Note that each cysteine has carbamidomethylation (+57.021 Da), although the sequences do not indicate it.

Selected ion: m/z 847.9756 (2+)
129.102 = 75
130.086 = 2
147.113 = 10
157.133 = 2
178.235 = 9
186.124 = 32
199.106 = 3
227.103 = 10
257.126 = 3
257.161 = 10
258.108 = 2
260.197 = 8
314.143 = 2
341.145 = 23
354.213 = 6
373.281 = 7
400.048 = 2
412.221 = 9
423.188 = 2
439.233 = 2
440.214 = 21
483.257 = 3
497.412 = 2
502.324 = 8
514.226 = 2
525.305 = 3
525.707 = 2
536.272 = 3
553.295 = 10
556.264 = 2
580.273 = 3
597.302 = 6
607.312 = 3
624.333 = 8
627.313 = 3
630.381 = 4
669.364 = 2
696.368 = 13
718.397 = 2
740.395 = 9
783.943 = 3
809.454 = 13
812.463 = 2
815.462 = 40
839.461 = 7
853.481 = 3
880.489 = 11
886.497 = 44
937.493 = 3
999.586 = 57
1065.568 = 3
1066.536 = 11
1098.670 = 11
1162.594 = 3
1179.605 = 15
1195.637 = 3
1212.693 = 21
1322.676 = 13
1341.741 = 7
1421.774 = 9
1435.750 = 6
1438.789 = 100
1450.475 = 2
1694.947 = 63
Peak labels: 129.102 (y1-H2O) | 130.086 (y1-NH3) | 147.113 (y1) | 186.124 (int. GK) | 199.106 (int. PE-CO) | 227.103 (int. PE) | 257.126 (int. QQ) | 257.161 (b3) | 258.108 (int. QE) | 260.197 (y2) | 314.143 (int. GQQ) | 341.145 (int. PEN) | 354.213 (b4) | 373.281 (y3) | 412.221 (int. GKPE) | 440.214 (int. PENV) | 483.257 (b5) | 502.324 (y4) | 553.295 (int. PENVL) | 580.273 (b6-NH3) | 597.302 (b6) | 624.333 (int. PENVLA) | 630.381 (y5) | 696.368 (b7) | 783.943 (y14 2+) | 809.454 (b8) | 812.463 (y15 2+) | 815.462 (y7) | 839.461 (parent-NH3 2+) | 880.489 (b9) | 886.497 (y8) | 999.586 (y9) | 1065.568 (b11) | 1212.693 (y11) | 1322.676 (b13) | 1341.741 (y12) | 1421.774 (y13-NH3) | 1435.750 (b14) | 1438.789 (y13) | 1694.947 (parent)
Matches:
#1 AGKPENVLAGQQELIK	0.99
PTMs: none
Monoisotopic mass: 1693.9363 Da
Bond coverage: 14 of 15
Order not shown by the fragments: G10-Q11

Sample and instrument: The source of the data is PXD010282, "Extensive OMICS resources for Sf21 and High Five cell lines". The study covers Spodoptera frugiperda and Trichoplusia ni. Recorded for this sample: strain: High Five; material: cells; extract: tryptic peptides, high pH reversed-phase prefractionated; method: MaxQuant Andromeda peak list, HCD FTMS. Proteolysis: trypsin. Processing: isotope clusters collapsed and converted to charge 1; other peaks left as measured.